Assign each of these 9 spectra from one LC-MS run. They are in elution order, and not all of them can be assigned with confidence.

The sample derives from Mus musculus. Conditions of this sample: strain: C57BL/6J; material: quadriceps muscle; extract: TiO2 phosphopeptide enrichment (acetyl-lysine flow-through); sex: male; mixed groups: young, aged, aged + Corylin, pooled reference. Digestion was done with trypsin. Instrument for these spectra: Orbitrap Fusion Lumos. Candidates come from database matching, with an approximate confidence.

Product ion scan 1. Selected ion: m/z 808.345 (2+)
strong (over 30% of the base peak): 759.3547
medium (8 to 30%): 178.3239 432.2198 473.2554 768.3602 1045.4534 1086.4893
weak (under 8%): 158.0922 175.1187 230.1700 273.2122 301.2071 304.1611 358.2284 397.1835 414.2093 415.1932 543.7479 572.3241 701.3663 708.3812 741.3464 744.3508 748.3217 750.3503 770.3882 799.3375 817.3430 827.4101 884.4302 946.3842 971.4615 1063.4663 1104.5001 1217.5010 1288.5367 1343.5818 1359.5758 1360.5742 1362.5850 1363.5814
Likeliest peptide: [TMT6plex]-AGDVQ[Deamidated]S[Phospho]GGSDQER 90%
Monoisotopic mass: 1614.6726 Da
Protein match: Ryanodine receptor 1 (Ryr1, E9PZQ0)
Residues: 3482-3494
Order taken from the database: G7-D10
Peak identities:
parent-H3PO4++: 759.35
b3: 473.26
y3: 432.22
y10-H3PO4: 1045.45
b10-H3PO4: 1086.49
intact tag: 230.17
y1: 175.12
y7: 748.32
b6-H3PO4: 770.39
b5: 701.37
b4: 572.32
y8-H3PO4: 817.34
a1: 273.21
b1: 301.21
y9-H3PO4: 946.38
b12-H3PO4: 1343.58
y12-H3PO4: 1217.50
b9-H3PO4: 971.46
b8-H3PO4: 884.43
y3-H2O: 414.21
b7-H3PO4: 827.41
parent-H2O++: 799.34
y3-NH3: 415.19
y1-NH3: 158.09
b2: 358.23
y2: 304.16

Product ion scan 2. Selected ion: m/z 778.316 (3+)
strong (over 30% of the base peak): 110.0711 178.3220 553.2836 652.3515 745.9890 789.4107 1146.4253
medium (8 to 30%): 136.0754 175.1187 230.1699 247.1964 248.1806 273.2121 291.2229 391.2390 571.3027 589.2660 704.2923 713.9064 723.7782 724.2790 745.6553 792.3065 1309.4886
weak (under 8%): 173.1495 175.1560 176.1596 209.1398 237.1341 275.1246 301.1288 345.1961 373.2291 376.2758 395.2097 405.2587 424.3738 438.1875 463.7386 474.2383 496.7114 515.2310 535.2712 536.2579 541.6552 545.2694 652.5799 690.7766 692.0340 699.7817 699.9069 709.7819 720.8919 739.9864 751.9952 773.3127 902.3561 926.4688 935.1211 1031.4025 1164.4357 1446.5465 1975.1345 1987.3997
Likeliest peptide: [TMT6plex]-DEDDS[Phospho]EEDYHHVPSHGR 99%
Monoisotopic mass: 2331.9233 Da
Protein match: Histidine-rich calcium-binding protein (Hrc, Q9WVE4)
Residues: 372-388
Order taken from the database: S5-D8, P13-G16
Peak identities:
y5: 553.28
Imm-H: 110.07
y7: 789.41
y6: 652.35
b8-H3PO4: 1146.43
intact tag: 230.17
b3: 589.27
b9-H3PO4: 1309.49
y1: 175.12
b4: 704.29
parent-H3PO4+++: 745.66
Imm-Y: 136.08
b11-H3PO4++: 792.31
b10-H3PO4++ isotope: 724.28
b10-H3PO4++: 723.78
y5-NH3: 536.26
int HV: 237.13
b1: 345.20
b6-H3PO4: 902.36
int HV-CO: 209.14
int YH: 301.13
y9++: 545.27
b7-H3PO4: 1031.40
int YHH: 438.19
y8: 926.47
int HH: 275.12
y8++: 463.74
b2: 474.24
b5-H3PO4: 773.31
y7++: 395.21
y5-H2O: 535.27
b10-H3PO4: 1446.55

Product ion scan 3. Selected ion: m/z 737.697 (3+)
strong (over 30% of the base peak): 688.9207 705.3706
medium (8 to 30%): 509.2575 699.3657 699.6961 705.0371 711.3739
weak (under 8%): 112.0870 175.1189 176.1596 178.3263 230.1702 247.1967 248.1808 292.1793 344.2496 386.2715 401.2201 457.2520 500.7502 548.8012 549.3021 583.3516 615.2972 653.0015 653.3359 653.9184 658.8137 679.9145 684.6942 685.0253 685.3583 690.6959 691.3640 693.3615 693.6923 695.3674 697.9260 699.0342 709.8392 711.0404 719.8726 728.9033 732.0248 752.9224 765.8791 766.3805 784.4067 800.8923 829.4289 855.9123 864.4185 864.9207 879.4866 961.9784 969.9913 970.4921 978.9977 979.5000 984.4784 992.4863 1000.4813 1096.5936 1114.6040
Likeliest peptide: [TMT6plex]-RQS[Phospho]LTSPDSQSTRPANR via the M+1 peak 40%; or [TMT6plex]-RQSLTSPDS[Phospho]Q[Deamidated]STRPANR 15%; or [TMT6plex]-RQSLTS[Phospho]PDSQSTRPANR via the M+1 peak 10%
Peak identities (first sequence):
y1: 175.12
intact tag: 230.17
b8-H3PO4: 1096.59
y4: 457.25
y7++: 401.22
b1: 386.27
b3-H3PO4: 583.35
a3: 653.34
b8-H3PO4++ isotope: 549.30
b8-H3PO4++: 548.80
b3-H3PO4++: 292.18
y7-NH3: 784.41
Imm-R-NH3: 112.09

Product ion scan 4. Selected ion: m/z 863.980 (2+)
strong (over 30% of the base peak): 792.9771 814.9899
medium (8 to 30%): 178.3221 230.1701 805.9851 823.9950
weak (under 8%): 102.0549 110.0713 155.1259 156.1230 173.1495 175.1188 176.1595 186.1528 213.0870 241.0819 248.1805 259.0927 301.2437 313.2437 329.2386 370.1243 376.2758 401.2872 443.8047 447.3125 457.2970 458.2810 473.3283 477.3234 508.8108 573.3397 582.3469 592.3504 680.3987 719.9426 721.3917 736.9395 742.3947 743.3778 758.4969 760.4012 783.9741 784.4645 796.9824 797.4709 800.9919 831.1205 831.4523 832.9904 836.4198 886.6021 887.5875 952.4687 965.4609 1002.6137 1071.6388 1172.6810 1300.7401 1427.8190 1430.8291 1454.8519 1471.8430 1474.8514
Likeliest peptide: [TMT6plex]-VQT[Phospho]SDK[TMT6plex]Q[Deamidated]LLR 50%
Peak identities:
parent-H3PO4++: 814.99
intact tag: 230.17
y5: 887.59
b1: 329.24
y1: 175.12
a1: 301.24
b2: 457.30
b5-H3PO4: 742.39
y9-H3PO4: 1300.74
y3: 401.29
y8-H3PO4: 1172.68
y7-H2O: 1071.64
b9-H3PO4: 1454.85
y6: 1002.61

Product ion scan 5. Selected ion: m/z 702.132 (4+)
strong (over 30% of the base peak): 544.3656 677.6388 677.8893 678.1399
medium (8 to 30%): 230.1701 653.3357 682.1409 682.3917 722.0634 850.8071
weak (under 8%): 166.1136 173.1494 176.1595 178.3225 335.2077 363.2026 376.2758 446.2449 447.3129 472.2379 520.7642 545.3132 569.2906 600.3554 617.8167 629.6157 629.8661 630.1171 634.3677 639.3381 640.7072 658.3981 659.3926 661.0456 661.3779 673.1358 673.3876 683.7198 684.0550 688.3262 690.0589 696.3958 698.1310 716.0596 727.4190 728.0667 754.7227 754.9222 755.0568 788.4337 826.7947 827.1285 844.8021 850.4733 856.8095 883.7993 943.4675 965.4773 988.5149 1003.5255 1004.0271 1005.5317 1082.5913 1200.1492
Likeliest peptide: [TMT6plex]-SQ[Deamidated]VLS[Phospho]K[TMT6plex]DYK[TMT6plex]AEEDPAK[TMT6plex] 90%
Monoisotopic mass: 2804.5020 Da
Protein match: Phosphatidylinositol transfer protein alpha isoform (Pitpna, P53810)
Residues: 148-163
Order taken from the database: S1-Q2, K6-D7, A10-E11
Peak identities:
parent-H3PO4++++ isotope: 677.89
parent-H3PO4++++ 2nd isotope: 678.14
parent-H3PO4++++: 677.64
y3: 544.37
intact tag: 230.17
y8++: 673.39
b7-H3PO4++: 600.36
y1: 376.28
y9++: 754.92
b13+++ isotope: 755.06
b2: 446.24
y11+++ isotope: 661.38
y4: 659.39
y2: 447.31
y11+++: 661.05
b5-H3PO4: 727.42
b13-H3PO4++: 1082.59
b3: 545.31
y5: 788.43
y7: 988.51
b13+++: 754.72
b4: 658.40

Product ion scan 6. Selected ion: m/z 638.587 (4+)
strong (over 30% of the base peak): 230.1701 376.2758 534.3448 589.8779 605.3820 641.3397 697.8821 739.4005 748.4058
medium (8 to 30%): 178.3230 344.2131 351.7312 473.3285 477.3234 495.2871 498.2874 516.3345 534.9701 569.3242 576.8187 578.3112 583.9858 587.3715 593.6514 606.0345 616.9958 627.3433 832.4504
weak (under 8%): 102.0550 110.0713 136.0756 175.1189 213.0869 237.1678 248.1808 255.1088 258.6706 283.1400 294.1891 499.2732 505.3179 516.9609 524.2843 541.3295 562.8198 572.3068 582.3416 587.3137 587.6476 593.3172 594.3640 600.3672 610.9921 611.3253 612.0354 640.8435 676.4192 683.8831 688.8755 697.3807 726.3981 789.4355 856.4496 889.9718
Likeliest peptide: [TMT6plex]-K[TMT6plex]DTGEYQ[Deamidated]LT[Phospho]VSNAAGTK[TMT6plex] 90%
Monoisotopic mass: 2550.3187 Da
Protein match: Titin (Ttn, A2ASS6)
Residues: 19365-19381
Order taken from the database: K1-D2, T3-E5, T9-N12
Peak identities:
b7++: 641.34
y3: 534.34
b8++: 697.88
y4: 605.38
y1: 376.28
b9-H3PO4++: 739.40
intact tag: 230.17
b6++: 576.82
y2: 477.32
b11-H3PO4++: 832.45
b5++: 495.29
y3-H2O: 516.33
y4-H2O: 587.37
b2++: 351.73
y5: 676.42
b8-H2O++: 688.88
y3-H2O++: 258.67
Imm-Y: 136.08
y4-H2O++: 294.19
Imm-E: 102.06

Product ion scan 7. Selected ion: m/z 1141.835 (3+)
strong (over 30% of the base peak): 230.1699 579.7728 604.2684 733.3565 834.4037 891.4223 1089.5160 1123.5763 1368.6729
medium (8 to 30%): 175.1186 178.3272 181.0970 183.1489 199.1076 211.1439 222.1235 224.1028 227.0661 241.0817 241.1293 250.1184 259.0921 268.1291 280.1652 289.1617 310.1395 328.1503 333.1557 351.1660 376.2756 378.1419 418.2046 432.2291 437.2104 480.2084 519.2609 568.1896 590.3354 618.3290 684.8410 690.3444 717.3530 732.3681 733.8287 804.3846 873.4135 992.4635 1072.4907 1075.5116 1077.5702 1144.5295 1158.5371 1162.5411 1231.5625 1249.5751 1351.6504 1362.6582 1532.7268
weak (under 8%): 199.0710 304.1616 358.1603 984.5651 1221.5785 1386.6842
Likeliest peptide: [TMT6plex]-SN[Deamidated]SVDTGPS[Phospho]S[Phospho]SLSTPTEPLSPTSSLGEERN 90%
Monoisotopic mass: 3422.4854 Da
Protein match: Glycogen [starch] synthase, muscle (Gys1, Q9Z1E4)
Residues: 709-738
Order taken from the database: S1-N2, P8-E17, P18-S20, T22-S23, G26-E27, R29-N30
Peak identities:
b7: 891.42
b5: 733.36
y10: 1089.52
y13-H2O: 1368.67
intact tag: 230.17
y11-H2O++: 579.77
b6: 834.40
y5: 604.27
b2: 432.23
y11-H2O: 1158.54
b4: 618.33
y7: 804.38
y3: 418.20
y6: 717.35
int PL-CO: 183.15
b7-H2O: 873.41
y13-H2O++: 684.84
int PTE-H2O: 310.14
int EE: 259.09
y10-NH3: 1072.49
int EE-H2O: 241.08
int TP-H2O: 181.10
b3: 519.26
y9: 992.46
a4: 590.34
int PTE: 328.15
y2: 289.16
int TP: 199.11
int PL: 211.14
y8-H2O++: 437.21
y13: 1386.68

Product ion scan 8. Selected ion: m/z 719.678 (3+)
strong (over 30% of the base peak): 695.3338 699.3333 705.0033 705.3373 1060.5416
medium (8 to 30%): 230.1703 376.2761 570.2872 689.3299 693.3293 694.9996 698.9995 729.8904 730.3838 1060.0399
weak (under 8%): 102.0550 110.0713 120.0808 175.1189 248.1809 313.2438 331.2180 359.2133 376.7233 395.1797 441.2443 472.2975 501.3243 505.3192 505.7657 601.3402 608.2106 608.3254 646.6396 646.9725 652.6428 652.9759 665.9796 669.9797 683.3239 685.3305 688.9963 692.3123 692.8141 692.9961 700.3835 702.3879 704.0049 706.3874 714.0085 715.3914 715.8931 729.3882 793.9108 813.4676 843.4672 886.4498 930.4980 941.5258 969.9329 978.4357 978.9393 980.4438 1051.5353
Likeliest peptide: [TMT6plex]-ELEELSERLEEAGGVT[Phospho]S 85%
Monoisotopic mass: 2156.0089 Da
Protein match: Myosin-3 (Myh3, P13541)
Residues: 1143-1159
Order taken from the database: E7-R8, L9-E10, A12-G14, V15-S17
Peak identities:
intact tag: 230.17
b4: 730.38
b10++ isotope: 729.89
b10++: 729.39
parent-NH3+++: 714.01
b1: 359.21
b3: 601.34
b8++: 608.33
b14++: 886.45
b2: 472.30
b5: 843.47
a1: 331.22
b11++: 793.91
Imm-E: 102.06
a4: 702.39
b6: 930.50

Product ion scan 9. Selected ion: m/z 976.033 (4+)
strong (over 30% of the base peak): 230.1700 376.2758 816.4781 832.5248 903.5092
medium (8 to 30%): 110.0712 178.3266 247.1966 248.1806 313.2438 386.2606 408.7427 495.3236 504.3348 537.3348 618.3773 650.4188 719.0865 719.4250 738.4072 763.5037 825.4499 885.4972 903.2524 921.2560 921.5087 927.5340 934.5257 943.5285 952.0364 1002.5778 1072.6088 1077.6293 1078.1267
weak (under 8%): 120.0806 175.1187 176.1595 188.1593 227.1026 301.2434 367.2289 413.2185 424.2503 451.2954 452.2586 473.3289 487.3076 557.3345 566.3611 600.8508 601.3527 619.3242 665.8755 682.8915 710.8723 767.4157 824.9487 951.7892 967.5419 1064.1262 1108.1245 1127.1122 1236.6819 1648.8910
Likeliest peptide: [TMT6plex]-HGLLIS[Phospho]PTTSEQLAHK[TMT6plex]PPAFSFVSPTNQK[TMT6plex] via the M+1 peak 80%; or [TMT6plex]-HGLLISPTTS[Phospho]EQLAHK[TMT6plex]PPAFSFVSPTNQK[TMT6plex] via the M+1 peak 5%
Protein match: Muscular LMNA-interacting protein (Mlip, Q5FW52)
Residues: 196-224
Peak identities (first sequence):
intact tag: 230.17
y5: 816.48
y6: 903.51
y1: 376.28
b6-H3PO4: 832.52
b4: 650.42
b16-H3PO4++ isotope: 1078.13
b3: 537.33
y3: 618.38
b5: 763.50
y4: 719.43
y5++: 408.74
y13++ isotope: 825.45
Imm-H: 110.07
y2: 504.33
b16-H3PO4++: 1077.63
y7: 1002.58
b12-H3PO4++: 738.41
int HK[TMT6plex]: 495.32
y6-H2O: 885.50
y13: 1648.89
y13++: 824.95
Imm-F: 120.08
y6++: 452.26
int AHK[TMT6plex]: 566.36
b1: 367.23
b2: 424.25
y12-H2O++: 767.42
y2-NH3: 487.31
y3-NH3: 601.35
y9: 1236.68
int PPAF: 413.22